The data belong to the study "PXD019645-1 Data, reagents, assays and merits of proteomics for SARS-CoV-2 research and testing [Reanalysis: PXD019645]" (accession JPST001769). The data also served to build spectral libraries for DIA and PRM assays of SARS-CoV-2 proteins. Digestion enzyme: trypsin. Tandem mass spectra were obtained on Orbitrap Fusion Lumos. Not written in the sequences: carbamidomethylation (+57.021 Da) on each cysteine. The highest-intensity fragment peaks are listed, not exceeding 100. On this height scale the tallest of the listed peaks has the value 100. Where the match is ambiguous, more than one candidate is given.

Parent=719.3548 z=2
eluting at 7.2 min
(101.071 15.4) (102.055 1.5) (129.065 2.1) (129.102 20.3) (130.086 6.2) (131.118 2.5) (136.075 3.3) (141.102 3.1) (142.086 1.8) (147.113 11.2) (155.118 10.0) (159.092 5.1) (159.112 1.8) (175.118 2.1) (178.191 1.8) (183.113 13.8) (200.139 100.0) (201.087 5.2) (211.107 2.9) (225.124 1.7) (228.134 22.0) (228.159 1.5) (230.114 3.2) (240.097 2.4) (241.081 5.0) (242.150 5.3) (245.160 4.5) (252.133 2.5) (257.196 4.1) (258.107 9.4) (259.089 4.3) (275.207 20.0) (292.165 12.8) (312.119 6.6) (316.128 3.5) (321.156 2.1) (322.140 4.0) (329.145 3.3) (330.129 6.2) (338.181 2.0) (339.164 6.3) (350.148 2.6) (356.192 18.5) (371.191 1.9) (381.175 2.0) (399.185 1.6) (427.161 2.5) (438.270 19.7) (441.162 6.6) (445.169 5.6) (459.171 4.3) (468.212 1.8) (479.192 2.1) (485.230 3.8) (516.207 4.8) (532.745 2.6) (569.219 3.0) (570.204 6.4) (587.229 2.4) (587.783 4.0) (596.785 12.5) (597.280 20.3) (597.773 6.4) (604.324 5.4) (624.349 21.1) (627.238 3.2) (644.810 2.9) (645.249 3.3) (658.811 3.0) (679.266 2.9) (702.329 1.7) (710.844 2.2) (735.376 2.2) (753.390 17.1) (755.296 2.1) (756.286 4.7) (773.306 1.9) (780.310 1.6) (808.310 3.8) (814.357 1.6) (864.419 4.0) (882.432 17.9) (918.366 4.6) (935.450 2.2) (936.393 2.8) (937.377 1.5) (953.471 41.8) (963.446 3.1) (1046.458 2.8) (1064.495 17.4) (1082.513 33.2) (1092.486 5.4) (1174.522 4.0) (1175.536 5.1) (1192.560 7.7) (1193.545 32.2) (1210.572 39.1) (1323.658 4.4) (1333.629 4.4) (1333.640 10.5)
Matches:
1. QVQEEISRM(+15.99)SSK 90%
Monoisotopic mass: 1436.6929 Da
Matched intensity: 54%
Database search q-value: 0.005
Peaks accounted for: 147.113 is y1+, 468.212 is y4+, 953.471 is y8+, 1082.513 is y9+, 1210.572 is y10+, 228.134 is b2+, 356.192 is b3+, 485.230 is b4+, 129.102 is y1-H2O+, 130.086 is y1-NH3+, 1064.495 is y9-H2O+, 1192.560 is y10-H2O+, 1193.545 is y10-NH3+, 596.785 is y10-H2O++, 597.280 is y10-NH3++, 211.107 is b2-NH3+, 338.181 is b3-H2O+, 339.164 is b3-NH3+, 101.071 is a1+, 200.139 is a2+, 710.844 is prec-NH3++, 230.114 is internal QE-CO, 240.097 is internal QE-H2O, 258.107 is internal QE, 102.055 is immonium E